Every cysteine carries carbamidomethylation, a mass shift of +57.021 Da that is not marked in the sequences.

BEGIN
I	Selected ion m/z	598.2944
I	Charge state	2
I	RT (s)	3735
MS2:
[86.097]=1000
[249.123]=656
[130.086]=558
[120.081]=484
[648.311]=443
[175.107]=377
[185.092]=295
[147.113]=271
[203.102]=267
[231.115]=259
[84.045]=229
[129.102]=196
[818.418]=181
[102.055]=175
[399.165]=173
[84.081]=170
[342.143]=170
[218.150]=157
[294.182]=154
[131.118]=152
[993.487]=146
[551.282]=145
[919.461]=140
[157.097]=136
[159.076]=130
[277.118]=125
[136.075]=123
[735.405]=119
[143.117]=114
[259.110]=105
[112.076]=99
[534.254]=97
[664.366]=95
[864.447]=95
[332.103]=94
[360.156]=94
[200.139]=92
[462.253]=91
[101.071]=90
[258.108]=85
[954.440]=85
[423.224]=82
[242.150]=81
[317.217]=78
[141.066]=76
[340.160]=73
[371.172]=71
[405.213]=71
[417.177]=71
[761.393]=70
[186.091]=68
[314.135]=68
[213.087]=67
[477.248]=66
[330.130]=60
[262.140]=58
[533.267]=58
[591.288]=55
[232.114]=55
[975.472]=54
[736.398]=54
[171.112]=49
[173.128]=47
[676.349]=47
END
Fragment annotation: immonium E-H2O 84.05, immonium K-NH3 84.08, immonium L/I 86.10, a1+ 102.06, immonium F 120.08, y1-H2O+ 129.10, y1-NH3+ 130.09, TG-H2O internal 141.07, GL-CO internal 143.12, y1+ 147.11, TG internal 159.08, GL internal 171.11, y2-H2O+ 200.14, y2+ 218.15, a2+ 249.12, b2-H2O+ 259.11, b2+ 277.12, y3+ 317.22, GNC internal 332.10, b3-H2O+ 360.16, b4-H2O+ 417.18, y4+ 477.25, y5+ 591.29, y6+ 648.31, y7+ 761.39, y8+ 818.42, y9+ 919.46
Proposed peptide: EFTGLGNCVAK, 99%
Modified residues: only the fixed ones
Theoretical neutral mass: 1194.5703 Da
Precursor error: +3.3 ppm
Cleavages seen: 9 of 10
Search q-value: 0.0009
Protein: ADP/ATP translocase (slc25a4, Q6NX10)
Residues: 153-163
Protein's organism: Danio rerio
Order taken from the database: E1-F2

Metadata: Derived from Danio rerio. The sample: material: whole larvae; time: 6 days post fertilization. Peptides were generated by digestion with trypsin. Spectra from Q Exactive.